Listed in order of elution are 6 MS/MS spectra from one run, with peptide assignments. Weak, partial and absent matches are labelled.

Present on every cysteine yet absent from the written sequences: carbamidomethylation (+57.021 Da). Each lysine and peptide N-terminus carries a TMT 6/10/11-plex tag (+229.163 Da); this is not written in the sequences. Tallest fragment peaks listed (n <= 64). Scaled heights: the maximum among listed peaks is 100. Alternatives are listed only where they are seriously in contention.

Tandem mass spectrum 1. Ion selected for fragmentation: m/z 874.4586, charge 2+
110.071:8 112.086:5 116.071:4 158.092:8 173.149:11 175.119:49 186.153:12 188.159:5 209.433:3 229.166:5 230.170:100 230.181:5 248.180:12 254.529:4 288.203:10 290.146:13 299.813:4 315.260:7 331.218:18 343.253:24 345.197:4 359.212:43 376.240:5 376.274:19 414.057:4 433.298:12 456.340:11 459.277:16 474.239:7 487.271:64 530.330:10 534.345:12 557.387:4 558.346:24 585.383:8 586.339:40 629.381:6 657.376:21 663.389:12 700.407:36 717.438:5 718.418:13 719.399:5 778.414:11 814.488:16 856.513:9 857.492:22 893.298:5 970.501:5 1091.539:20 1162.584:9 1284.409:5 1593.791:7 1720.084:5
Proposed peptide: Q[Deamidated]QVAPTDDETGK, 98%
Formula: C68[13C]8H124N16[15N]2O28 | Protein match: Spectrin alpha chain, non-erythrocytic 1 (SPTAN1, Q13813)
Fragment matches:
110.071 8 none
112.086 5 none
116.071 4 none
158.092 8 none
173.149 11 none
175.119 49 none
186.153 12 none
188.159 5 none
209.433 3 none
229.166 5 none
230.170 100 cleaved tag
230.181 5 none
248.180 12 none
254.529 4 none
288.203 10 none
290.146 13 none
299.813 4 none
315.260 7 none
331.218 18 a(1)+
343.253 24 none
345.197 4 none
359.212 43 b(1)+
376.240 5 none
376.274 19 y(1)+
414.057 4 none
433.298 12 y(2)+
456.340 11 none
459.277 16 a(2)+
474.239 7 none
487.271 64 b(2)+
530.330 10 none
534.345 12 y(3)+
557.387 4 none
558.346 24 a(3)+
585.383 8 none
586.339 40 b(3)+
629.381 6 a(4)+
657.376 21 b(4)+
663.389 12 y(4)+
700.407 36 none
717.438 5 none
718.418 13 none
719.399 5 none
778.414 11 y(5)+
814.488 16 none
856.513 9 none
857.492 22 none
893.298 5 none
970.501 5 b(7)+
1091.539 20 y(8)+
1162.584 9 y(9)+
1284.409 5 none
1593.791 7 none
1720.084 5 none

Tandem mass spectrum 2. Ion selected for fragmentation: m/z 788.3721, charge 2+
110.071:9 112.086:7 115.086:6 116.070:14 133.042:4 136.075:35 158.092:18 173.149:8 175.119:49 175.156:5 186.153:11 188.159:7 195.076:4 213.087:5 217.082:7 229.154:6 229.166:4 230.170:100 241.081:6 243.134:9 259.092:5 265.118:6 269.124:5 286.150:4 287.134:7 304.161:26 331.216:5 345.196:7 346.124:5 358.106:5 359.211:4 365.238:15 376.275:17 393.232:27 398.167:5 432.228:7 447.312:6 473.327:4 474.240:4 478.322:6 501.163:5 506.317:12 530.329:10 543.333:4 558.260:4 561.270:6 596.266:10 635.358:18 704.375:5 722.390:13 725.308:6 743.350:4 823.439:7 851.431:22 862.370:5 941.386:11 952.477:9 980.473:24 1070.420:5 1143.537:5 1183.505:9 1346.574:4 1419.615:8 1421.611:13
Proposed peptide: YLESEEYQ[Deamidated]ER, 99%
Formula: C66[13C]4H103N14[15N]O26 | Protein match: Small ribosomal subunit protein mS40 (MRPS18B, Q9Y676)
Fragment matches:
110.071 9 none
112.086 7 imm R-NH3
115.086 6 none
116.070 14 none
133.042 4 none
136.075 35 imm Y
158.092 18 y(1)-NH3+
173.149 8 none
175.119 49 y(1)+
175.156 5 none
186.153 11 none
188.159 7 none
195.076 4 none
213.087 5 none
217.082 7 int ES
229.154 6 none
229.166 4 none
230.170 100 cleaved tag
241.081 6 int EE-H2O
243.134 9 int LE
259.092 5 int EE
265.118 6 none
269.124 5 none
286.150 4 y(2)-H2O+
287.134 7 y(2)-NH3+
304.161 26 y(2)+
331.216 5 none
345.196 7 none
346.124 5 int ESE
358.106 5 none
359.211 4 none
365.238 15 a(1)+
376.275 17 none
393.232 27 b(1)+
398.167 5 none
432.228 7 none
447.312 6 none
473.327 4 none
474.240 4 none
478.322 6 a(2)+
501.163 5 none
506.317 12 b(2)+
530.329 10 none
543.333 4 none
558.260 4 none
561.270 6 none
596.266 10 y(4)+
635.358 18 b(3)+
704.375 5 b(4)-H2O+
722.390 13 b(4)+
725.308 6 y(5)+
743.350 4 none
823.439 7 a(5)+
851.431 22 b(5)+
862.370 5 none
941.386 11 y(7)+
952.477 9 a(6)+
980.473 24 b(6)+
1070.420 5 y(8)+
1143.537 5 b(7)+
1183.505 9 y(9)+
1346.574 4 none
1419.615 8 none
1421.611 13 none

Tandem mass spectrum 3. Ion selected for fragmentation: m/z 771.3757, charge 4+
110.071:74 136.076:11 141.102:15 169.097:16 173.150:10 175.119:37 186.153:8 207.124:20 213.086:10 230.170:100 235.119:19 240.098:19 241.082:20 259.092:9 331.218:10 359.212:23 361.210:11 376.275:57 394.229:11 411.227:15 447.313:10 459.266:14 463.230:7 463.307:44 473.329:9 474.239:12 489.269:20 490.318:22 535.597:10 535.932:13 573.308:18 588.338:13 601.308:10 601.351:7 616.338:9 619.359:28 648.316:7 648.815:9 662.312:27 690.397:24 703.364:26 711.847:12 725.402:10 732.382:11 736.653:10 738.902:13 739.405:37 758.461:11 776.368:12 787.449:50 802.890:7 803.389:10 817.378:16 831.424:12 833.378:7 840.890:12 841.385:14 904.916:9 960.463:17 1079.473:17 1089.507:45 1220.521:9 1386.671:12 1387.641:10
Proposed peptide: MQVDQEEPHVEEQQQ[Deamidated]QTPAENK via the M+1 peak, 45%; else MQVDQEEPHVEEQQ[Deamidated]QQTPAENK via the M+1 peak, 40%
Protein match: Heat shock 70 kDa protein 4 (HSPA4, P34932)
Fragment matches, assuming the first:
110.071 74 imm H
136.076 11 none
141.102 15 int PA-CO
169.097 16 int PA
173.150 10 none
175.119 37 none
186.153 8 none
207.124 20 int PH-CO
213.086 10 none
230.170 100 cleaved tag
235.119 19 int PH
240.098 19 none
241.082 20 int EE-H2O
259.092 9 int EE
331.218 10 none
359.212 23 none
361.210 11 b(1)+
376.275 57 y(1)+
394.229 11 y(5)++
411.227 15 none
447.313 10 none
459.266 14 none
463.230 7 int EPHV
463.307 44 none
473.329 9 none
474.239 12 none
489.269 20 b(2)+
490.318 22 y(2)+
535.597 10 none
535.932 13 none
573.308 18 y(8)++
588.338 13 b(3)+
601.308 10 none
601.351 7 y(3)-H2O+
616.338 9 none
619.359 28 y(3)+
648.316 7 none
648.815 9 none
662.312 27 b(9)++
690.397 24 y(4)+
703.364 26 b(4)+
711.847 12 b(10)++
725.402 10 none
732.382 11 none
736.653 10 none
738.902 13 none
739.405 37 none
758.461 11 none
776.368 12 b(11)++
787.449 50 y(5)+
802.890 7 none
803.389 10 none
817.378 16 none
831.424 12 b(5)+
833.378 7 none
840.890 12 b(12)++
841.385 14 b(12)++ isotope
904.916 9 b(13)++
960.463 17 b(6)+
1079.473 17 none
1089.507 45 b(7)+
1220.521 9 none
1386.671 12 none
1387.641 10 none

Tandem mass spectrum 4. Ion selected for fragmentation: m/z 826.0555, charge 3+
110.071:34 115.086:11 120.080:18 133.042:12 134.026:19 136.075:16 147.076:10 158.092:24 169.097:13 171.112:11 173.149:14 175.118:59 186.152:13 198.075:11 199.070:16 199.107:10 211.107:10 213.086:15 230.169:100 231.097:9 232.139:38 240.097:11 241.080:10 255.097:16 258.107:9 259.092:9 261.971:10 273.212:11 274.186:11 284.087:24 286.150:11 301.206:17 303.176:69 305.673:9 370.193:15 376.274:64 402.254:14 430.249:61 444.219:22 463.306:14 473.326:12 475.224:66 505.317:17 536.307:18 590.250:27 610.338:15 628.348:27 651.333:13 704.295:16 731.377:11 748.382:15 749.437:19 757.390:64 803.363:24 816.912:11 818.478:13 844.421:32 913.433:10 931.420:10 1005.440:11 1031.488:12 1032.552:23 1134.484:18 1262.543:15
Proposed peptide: AEPTESCEQ[Deamidated]IAVQVNN[Deamidated]GDAGR, 65%
Fragment matches:
110.071 34 none
115.086 11 none
120.080 18 none
133.042 12 imm C(cam)
134.026 19 none
136.075 16 none
147.076 10 none
158.092 24 y(1)-NH3+
169.097 13 none
171.112 11 int AV
173.149 14 none
175.118 59 y(1)+
186.152 13 none
198.075 11 none
199.070 16 none
199.107 10 int PT
211.107 10 none
213.086 15 int TE-H2O
230.169 100 cleaved tag
231.097 9 int TE
232.139 38 y(2)+
240.097 11 none
241.080 10 int EQ[Deamidated]-H2O
255.097 16 none
258.107 9 none
259.092 9 int EQ[Deamidated]
261.971 10 none
273.212 11 a(1)+
274.186 11 none
284.087 24 none
286.150 11 y(3)-NH3+
301.206 17 b(1)+
303.176 69 y(3)+
305.673 9 none
370.193 15 none
376.274 64 none
402.254 14 a(2)+
430.249 61 b(2)+
444.219 22 none
463.306 14 none
473.326 12 none
475.224 66 y(5)+
505.317 17 none
536.307 18 none
590.250 27 y(6)+
610.338 15 b(4)-H2O+
628.348 27 b(4)+
651.333 13 none
704.295 16 y(7)+
731.377 11 none
748.382 15 none
749.437 19 none
757.390 64 b(5)+
803.363 24 y(8)+
816.912 11 none
818.478 13 none
844.421 32 b(6)+
913.433 10 none
931.420 10 y(9)+
1005.440 11 none
1031.488 12 none
1032.552 23 none
1134.484 18 none
1262.543 15 b(9)+

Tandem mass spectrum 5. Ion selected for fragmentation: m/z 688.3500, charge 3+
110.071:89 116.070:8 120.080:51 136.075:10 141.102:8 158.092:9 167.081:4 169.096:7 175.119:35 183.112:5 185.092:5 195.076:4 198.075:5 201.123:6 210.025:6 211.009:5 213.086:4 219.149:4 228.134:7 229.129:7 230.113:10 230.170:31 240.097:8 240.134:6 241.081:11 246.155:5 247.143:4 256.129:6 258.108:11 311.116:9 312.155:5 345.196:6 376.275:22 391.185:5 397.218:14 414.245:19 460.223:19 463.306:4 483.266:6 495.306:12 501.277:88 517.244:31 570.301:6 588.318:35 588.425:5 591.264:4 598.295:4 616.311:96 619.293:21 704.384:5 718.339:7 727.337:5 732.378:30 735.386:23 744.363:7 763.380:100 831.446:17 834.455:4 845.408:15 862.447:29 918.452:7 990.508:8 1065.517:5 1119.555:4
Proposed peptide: DDGVFVQEVTQN[Deamidated]SPAAR, 50%; else DDGVFVQEVTQ[Deamidated]NSPAAR, 40%
Same sequence; the site is what is uncertain.
Protein match: Neuroblast differentiation-associated protein AHNAK (AHNAK, Q09666)
Fragment matches, assuming the first:
110.071 89 none
116.070 8 none
120.080 51 imm F
136.075 10 none
141.102 8 int PA-CO
158.092 9 y(1)-NH3+
167.081 4 int SP-H2O
169.096 7 int PA
175.119 35 y(1)+
183.112 5 int VT-H2O
185.092 5 int SP
195.076 4 none
198.075 5 none
201.123 6 int VT
210.025 6 none
211.009 5 none
213.086 4 none
219.149 4 int VF-CO
228.134 7 int VQ
229.129 7 y(2)-NH3+
230.113 10 int TQ
230.170 31 cleaved tag
240.097 8 int QE-H2O
240.134 6 int PAA
241.081 11 none
246.155 5 y(2)+
247.143 4 int VF
256.129 6 int SPA
258.108 11 int QE
311.116 9 none
312.155 5 none
345.196 6 b(1)+
376.275 22 none
391.185 5 none
397.218 14 y(4)-NH3+
414.245 19 y(4)+
460.223 19 b(2)+
463.306 4 none
483.266 6 y(5)-H2O+
495.306 12 none
501.277 88 y(5)+
517.244 31 b(3)+
570.301 6 none
588.318 35 a(4)+
588.425 5 none
591.264 4 none
598.295 4 none
616.311 96 b(4)+
619.293 21 none
704.384 5 none
718.339 7 none
727.337 5 y(7)-NH3+
732.378 30 none
735.386 23 a(5)+
744.363 7 y(7)+
763.380 100 b(5)+
831.446 17 none
834.455 4 a(6)+
845.408 15 y(8)+
862.447 29 b(6)+
918.452 7 none
990.508 8 b(7)+
1065.517 5 none
1119.555 4 b(8)+

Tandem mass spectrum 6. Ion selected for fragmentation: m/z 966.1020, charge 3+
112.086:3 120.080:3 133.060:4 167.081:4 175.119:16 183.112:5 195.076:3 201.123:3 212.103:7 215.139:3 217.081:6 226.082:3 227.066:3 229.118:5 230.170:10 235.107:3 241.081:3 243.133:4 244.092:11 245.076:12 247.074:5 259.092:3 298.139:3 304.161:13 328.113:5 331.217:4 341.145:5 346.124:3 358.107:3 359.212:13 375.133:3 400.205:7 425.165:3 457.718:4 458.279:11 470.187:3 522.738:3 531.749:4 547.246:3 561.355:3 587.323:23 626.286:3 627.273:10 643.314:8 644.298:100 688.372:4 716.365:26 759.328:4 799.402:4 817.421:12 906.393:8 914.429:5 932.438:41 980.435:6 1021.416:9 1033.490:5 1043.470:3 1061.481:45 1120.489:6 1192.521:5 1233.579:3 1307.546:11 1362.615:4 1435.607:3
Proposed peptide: EVEETDEMDQVELVDFDPNQ[Deamidated]ER, 85%; else EVEETDEMDQVELVDFDPN[Deamidated]QER, 10%
Same sequence; the site is what is uncertain.
Formula: C118[13C]4H187N28[15N]O50S | Protein match: DnaJ homolog subfamily A member 1 (DNAJA1, P31689)
Fragment matches, assuming the first:
112.086 3 imm R-NH3
120.080 3 imm F
133.060 4 none
167.081 4 none
175.119 16 y(1)+
183.112 5 none
195.076 3 none
201.123 3 int VE-CO
212.103 7 int PN
215.139 3 int EL-CO
217.081 6 int TD
226.082 3 none
227.066 3 int DE-H2O
229.118 5 int VE
230.170 10 cleaved tag
235.107 3 none
241.081 3 int EE-H2O
243.133 4 int EL
244.092 11 int DQ
245.076 12 int DE
247.074 5 int MD
259.092 3 int EE
298.139 3 none
304.161 13 y(2)+
328.113 5 int ETD-H2O
331.217 4 a(1)+
341.145 5 int PNQ[Deamidated]
346.124 3 int ETD
358.107 3 none
359.212 13 b(1)+
375.133 3 int MDQ
400.205 7 none
425.165 3 none
457.718 4 none
458.279 11 b(2)+
470.187 3 int PNQ[Deamidated]E
522.738 3 none
531.749 4 none
547.246 3 y(4)+
561.355 3 none
587.323 23 b(3)+
626.286 3 y(5)-H2O+
627.273 10 y(5)-NH3+
643.314 8 none
644.298 100 y(5)+
688.372 4 a(4)+
716.365 26 b(4)+
759.328 4 y(6)+
799.402 4 b(5)-H2O+
817.421 12 none
906.393 8 y(7)+
914.429 5 b(6)-H2O+
932.438 41 b(6)+
980.435 6 none
1021.416 9 y(8)+
1033.490 5 a(7)+
1043.470 3 b(7)-H2O+
1061.481 45 b(7)+
1120.489 6 y(9)+
1192.521 5 b(8)+
1233.579 3 y(10)+
1307.546 11 b(9)+
1362.615 4 y(11)+
1435.607 3 b(10)+

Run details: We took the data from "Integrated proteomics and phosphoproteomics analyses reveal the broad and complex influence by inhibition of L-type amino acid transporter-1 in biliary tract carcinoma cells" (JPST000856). The sample is from Homo sapiens. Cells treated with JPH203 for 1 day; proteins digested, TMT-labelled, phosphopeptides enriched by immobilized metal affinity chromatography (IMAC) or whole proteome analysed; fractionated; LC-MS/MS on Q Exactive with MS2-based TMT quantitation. Experimental condition: strain: HuCCT1; material: biliary tract cancer cells; extract: whole proteome. Digestion protease: trypsin. The instrument in this experiment was Q Exactive.